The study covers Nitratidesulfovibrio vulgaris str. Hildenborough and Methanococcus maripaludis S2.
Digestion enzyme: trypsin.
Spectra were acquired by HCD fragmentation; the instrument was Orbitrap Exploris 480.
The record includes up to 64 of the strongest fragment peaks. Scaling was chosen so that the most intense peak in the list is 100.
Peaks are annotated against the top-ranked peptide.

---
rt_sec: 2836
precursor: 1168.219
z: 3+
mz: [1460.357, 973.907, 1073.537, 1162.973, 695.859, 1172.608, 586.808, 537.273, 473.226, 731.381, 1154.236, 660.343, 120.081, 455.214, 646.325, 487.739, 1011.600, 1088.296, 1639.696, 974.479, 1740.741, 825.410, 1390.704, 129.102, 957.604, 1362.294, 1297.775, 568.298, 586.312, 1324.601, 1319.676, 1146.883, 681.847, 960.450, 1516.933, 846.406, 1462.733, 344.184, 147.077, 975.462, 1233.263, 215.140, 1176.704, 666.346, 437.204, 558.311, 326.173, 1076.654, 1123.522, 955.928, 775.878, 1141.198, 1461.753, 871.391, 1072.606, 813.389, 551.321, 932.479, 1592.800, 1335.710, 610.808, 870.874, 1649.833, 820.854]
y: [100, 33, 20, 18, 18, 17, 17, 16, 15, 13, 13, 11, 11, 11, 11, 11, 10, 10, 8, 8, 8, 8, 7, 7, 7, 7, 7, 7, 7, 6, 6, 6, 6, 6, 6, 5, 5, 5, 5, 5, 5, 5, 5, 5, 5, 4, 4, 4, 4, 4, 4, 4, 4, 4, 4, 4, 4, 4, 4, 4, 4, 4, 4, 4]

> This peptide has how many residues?
31 residues.

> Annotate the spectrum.
551.321 (y4) | 666.346 (y5 +D) | 813.389 (y6 +M[Oxidation]) | 960.450 (y7 +F) | 1123.522 (y8 +Y) | 1324.601 (y10 +SN) | 1639.696 (y13 +GEE) | 1740.741 (y14 +T) | 870.874 (y14++) | 955.928 (y16++ +GI) | 974.479 (b9) | 487.739 (b9++) | 1073.537 (b10 +V) | 537.273 (b10++) | 1172.608 (b11 +V) | 586.808 (b11++) | 1319.676 (b12 +F) | 660.343 (b12++) | 1390.704 (b13 +A) | 695.859 (b13++) | 1461.753 (b14 +A) | 731.381 (b14++) | 1592.800 (b15 +M) | 825.410 (b16++ +G) | 932.479 (b18++ +IT) | 129.102 (y1-H2O) | 120.081 (b2-NH3++) | 1146.883 (prec-CH4SO+++)

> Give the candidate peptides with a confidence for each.
VRGEGEQFAVVFAAMGITGEESNYFM[Oxidation]DEFKK
How sure: 99%

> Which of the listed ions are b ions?
b9, b10, b11, b12, b13, b14, b15, b16 and b18.